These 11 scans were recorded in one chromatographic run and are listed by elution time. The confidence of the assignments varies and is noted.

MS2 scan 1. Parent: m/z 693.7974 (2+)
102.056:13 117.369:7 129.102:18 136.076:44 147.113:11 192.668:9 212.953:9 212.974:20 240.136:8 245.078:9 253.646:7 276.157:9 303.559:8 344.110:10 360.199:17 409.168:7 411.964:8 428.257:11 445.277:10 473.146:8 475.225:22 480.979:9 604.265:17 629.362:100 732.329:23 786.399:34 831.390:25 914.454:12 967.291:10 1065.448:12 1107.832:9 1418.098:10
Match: TGYSM(ox)VQEN(deam)GQR
P(correct): 99%
Peak assignments: imm(E) at 102.06, imm(Y) at 136.08, y3 at 360.20, b4 at 409.17, y4 at 475.23, y5 at 604.27, y6 at 732.33, y7 at 831.39, y9 at 1065.45

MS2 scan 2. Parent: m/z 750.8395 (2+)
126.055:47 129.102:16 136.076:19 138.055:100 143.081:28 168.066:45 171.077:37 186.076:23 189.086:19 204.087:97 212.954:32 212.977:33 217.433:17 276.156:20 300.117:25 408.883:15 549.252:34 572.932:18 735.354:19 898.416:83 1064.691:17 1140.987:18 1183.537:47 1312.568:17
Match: STEN(deam)GIYSVSGEEK
P(correct): 90%
Peak assignments: y1-H2O at 129.10, imm(Y) at 136.08, b2-H2O at 171.08, b2 at 189.09, y2 at 276.16, b3-H2O at 300.12, y5 at 549.25, y7 at 735.35, y8 at 898.42, y11 at 1183.54

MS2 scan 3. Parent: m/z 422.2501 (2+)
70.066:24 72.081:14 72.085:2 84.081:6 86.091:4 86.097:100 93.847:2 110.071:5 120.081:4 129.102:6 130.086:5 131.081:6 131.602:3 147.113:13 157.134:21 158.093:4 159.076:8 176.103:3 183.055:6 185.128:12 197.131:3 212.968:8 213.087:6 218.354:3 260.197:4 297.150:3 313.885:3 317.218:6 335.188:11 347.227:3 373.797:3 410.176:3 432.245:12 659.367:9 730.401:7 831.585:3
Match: IANLN(deam)GLK
P(correct): 99%
Peak assignments: imm(K-NH3) at 84.08, imm(L/I) at 86.10, y1-H2O at 129.10, y1-NH3 at 130.09, y1 at 147.11, a2 at 157.13, b2 at 185.13, y2 at 260.20, y3 at 317.22, y4 at 432.25, y6 at 659.37

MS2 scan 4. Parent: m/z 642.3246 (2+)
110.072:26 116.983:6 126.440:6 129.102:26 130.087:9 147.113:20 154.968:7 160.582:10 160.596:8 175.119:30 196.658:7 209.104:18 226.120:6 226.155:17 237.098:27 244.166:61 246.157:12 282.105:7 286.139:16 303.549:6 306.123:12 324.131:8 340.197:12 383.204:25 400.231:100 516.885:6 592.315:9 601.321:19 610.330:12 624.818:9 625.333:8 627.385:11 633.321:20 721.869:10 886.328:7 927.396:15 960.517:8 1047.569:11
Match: (fo)-AHSSM(ox)VGVNLPK
P(correct): 90%
Peak assignments: imm(H) at 110.07, y1-H2O at 129.10, y1-NH3 at 130.09, y1 at 147.11, a2 at 209.10, y2-H2O at 226.16, b2 at 237.10, y2 at 244.17, b3-H2O at 306.12, b3 at 324.13, parent-CH4SO²⁺ at 610.33, y6 at 627.39, parent-H2O²⁺ at 633.32, b9 at 927.40, y9 at 960.52

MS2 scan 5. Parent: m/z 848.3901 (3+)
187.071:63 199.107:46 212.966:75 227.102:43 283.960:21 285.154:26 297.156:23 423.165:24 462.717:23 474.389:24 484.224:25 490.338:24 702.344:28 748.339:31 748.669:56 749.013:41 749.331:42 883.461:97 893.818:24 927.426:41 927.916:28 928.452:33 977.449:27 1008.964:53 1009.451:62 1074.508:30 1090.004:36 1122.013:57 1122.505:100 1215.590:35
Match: DALPEYSTFDMNM(ox)KPVAQEPSR with an M+1 precursor
P(correct): 50%
Alternative assignments: DALPEYSTFDM(ox)NMKPVAQEPSR with an M+1 precursor (40%)
Peak assignments, taking the likeliest candidate: b2 at 187.07, y12²⁺ at 702.34, y19³⁺ at 748.34, y19³⁺ 13C at 748.67, y8 at 883.46, y16²⁺ at 927.43, y17²⁺ at 1008.96, y19-CH4SO²⁺ at 1090.00, y19²⁺ at 1122.01, y19²⁺ 13C at 1122.51

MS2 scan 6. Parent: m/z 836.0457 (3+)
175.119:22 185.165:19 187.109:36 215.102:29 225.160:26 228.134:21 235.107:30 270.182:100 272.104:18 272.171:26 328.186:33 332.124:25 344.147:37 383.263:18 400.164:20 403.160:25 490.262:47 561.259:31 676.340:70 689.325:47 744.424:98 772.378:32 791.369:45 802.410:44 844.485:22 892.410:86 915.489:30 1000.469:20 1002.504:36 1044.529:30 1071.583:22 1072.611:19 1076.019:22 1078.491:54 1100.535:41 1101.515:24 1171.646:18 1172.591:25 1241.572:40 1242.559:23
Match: GIVLDPC(pam)QGYM(ox)YWTDWGTNAK with an M+1 precursor
P(correct): 85%
Peak assignments: b3 at 270.18, int(VLD) at 328.19, b4 at 383.26, int(PC(pam)Q) at 400.16, int(WTD) at 403.16, y5 at 490.26, y6 at 676.34, y7 at 791.37, y8 at 892.41, y9 at 1078.49, y10 at 1241.57

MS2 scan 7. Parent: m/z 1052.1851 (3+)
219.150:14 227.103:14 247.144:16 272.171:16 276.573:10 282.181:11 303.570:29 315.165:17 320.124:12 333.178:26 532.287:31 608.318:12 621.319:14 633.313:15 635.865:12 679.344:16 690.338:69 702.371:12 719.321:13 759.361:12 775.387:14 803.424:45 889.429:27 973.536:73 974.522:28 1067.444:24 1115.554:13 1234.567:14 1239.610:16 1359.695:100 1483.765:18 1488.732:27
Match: VFEMTESQDPTM(ox)IGVAVDTIGILGSNVEGK with an M+1 precursor
P(correct): 50%
Alternative assignments: VFEM(ox)TESQDPTMIGVAVDTIGILGSNVEGK with an M+1 precursor (5%)
Peak assignments, taking the likeliest candidate: a2 at 219.15, b2 at 247.14, y3-H2O at 315.17, y3 at 333.18, y6 at 633.31, y7 at 690.34, b6-H2O at 719.32, y8 at 803.42, y10 at 973.54, b9 at 1067.44

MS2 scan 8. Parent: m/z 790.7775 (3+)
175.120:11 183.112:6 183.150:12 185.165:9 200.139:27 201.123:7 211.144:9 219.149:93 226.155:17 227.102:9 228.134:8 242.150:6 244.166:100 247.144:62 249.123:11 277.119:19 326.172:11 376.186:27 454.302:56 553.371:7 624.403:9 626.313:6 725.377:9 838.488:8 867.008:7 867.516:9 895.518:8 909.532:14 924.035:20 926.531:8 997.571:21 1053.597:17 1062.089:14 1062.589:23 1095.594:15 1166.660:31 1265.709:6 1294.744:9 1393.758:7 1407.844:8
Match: VFEFGGPEVLKLQSDVAVPIPK with an M+1 precursor
P(correct): 99%
Peak assignments: int(PI-CO) at 183.15, int(PI) at 211.14, a2 at 219.15, y2-H2O at 226.16, int(PE) at 227.10, int(LQ) at 242.15, y2 at 244.17, b2 at 247.14, int(FE-CO) at 249.12, int(FE) at 277.12, int(PEV) at 326.17, b3 at 376.19, y4 at 454.30, y5 at 553.37, y6 at 624.40, y16²⁺ at 867.01, y16²⁺ 13C at 867.52, y17²⁺ at 895.52, y18²⁺ at 924.04, y19²⁺ at 997.57, y10 at 1053.60, y20²⁺ at 1062.09, y20²⁺ 13C at 1062.59, y11 at 1166.66, y13 at 1407.84

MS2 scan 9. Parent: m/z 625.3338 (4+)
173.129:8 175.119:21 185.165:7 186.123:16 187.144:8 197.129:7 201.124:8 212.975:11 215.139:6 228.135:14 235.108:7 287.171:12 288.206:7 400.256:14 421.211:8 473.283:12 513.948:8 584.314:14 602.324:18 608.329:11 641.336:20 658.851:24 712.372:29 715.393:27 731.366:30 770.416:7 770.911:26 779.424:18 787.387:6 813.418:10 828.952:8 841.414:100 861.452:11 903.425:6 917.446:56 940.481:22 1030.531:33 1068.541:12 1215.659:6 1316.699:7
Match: RLQGEGAEVQLTGKIWEEANLR with an M+1 precursor
P(correct): 99%
Peak assignments: y1 at 175.12, int(GK) at 186.12, int(LT-CO) at 187.14, int(LT-H2O) at 197.13, int(LT) at 215.14, int(VQ) at 228.14, int(TGK) at 287.17, y2 at 288.21, int(LTGK) at 400.26, b8²⁺ at 421.21, y4 at 473.28, b5 at 584.31, y5 at 602.32, y10²⁺ at 608.33, b6 at 641.34, y11²⁺ at 658.85, b7 at 712.37, y12²⁺ at 715.39, y6 at 731.37, y13-H2O²⁺ at 770.42, y13-NH3²⁺ at 770.91, y13²⁺ at 779.42, a8 at 813.42, y14²⁺ at 828.95, b8 at 841.41, y7 at 917.45, b9 at 940.48, y8 at 1030.53, b10 at 1068.54, y11 at 1316.70

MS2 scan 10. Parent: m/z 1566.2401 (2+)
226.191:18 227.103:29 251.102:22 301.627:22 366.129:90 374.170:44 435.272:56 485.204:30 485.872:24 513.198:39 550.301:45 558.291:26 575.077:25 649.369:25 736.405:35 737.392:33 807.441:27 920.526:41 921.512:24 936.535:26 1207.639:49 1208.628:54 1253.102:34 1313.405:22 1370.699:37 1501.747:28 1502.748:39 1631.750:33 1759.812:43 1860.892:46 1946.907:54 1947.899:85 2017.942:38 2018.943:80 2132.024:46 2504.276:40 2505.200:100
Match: SYDFLPEFLASTQ(deam)EMYSAELASVDFLR with an M+1 precursor
P(correct): 90%
Peak assignments: int(PE) at 227.10, b2 at 251.10, b3 at 366.13, int(PEF) at 374.17, y3 at 435.27, a4 at 485.20, b4 at 513.20, y4 at 550.30, int(PEFLA) at 558.29, y5 at 649.37, y6 at 736.41, y7 at 807.44, y8 at 920.53, y11 at 1207.64, y22²⁺ at 1253.10, y12 at 1370.70, y13 at 1501.75, y13 13C at 1502.75, y15 at 1759.81, y16 at 1860.89, y17 at 1947.90, y18 at 2018.94, y19 at 2132.02, y22 at 2505.20

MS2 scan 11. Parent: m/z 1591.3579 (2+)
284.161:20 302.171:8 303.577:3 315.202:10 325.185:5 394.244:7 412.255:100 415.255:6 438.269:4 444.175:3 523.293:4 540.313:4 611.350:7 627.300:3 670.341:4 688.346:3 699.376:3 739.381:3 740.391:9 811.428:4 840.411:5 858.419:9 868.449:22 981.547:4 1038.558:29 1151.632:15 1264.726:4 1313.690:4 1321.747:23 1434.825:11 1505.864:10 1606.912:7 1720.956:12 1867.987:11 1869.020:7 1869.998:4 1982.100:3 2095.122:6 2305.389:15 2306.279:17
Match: STLITDGSTPINLFN(deam)TALGLLGLGAEAQPPAK
P(correct): 80%
Alternative assignments: STLITDGSTPINLFNTALGLLGLGAEAQPPAK with an M+1 precursor (10%)
Peak assignments, taking the likeliest candidate: b3-H2O at 284.16, b3 at 302.17, y3 at 315.20, int(PIN) at 325.19, y4-H2O at 394.24, y4 at 412.26, b4 at 415.26, int(PINL) at 438.27, y5 at 540.31, y6 at 611.35, b7-H2O at 670.34, b7 at 688.35, y7 at 740.39, y8 at 811.43, b9-H2O at 858.42, y9 at 868.45, y11 at 1038.56, y12 at 1151.63, y13 at 1264.73, b13 at 1313.69, y14 at 1321.75, y15 at 1434.83, y16 at 1505.86, y17 at 1606.91, y19 at 1869.02, y20 at 1982.10, y23 at 2306.28

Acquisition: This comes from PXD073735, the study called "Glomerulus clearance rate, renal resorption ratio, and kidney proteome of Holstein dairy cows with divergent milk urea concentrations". Sample species: Bos taurus. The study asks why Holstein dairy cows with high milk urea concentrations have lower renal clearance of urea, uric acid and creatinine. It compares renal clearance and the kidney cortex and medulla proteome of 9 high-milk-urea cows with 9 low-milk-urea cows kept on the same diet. The sample: strain: German Holstein; material: kidney cortex and medulla; medium: total mixed ration, 15% crude protein. Digestion of the proteins employed trypsin. What were the spectra measured on? Q Exactive HF.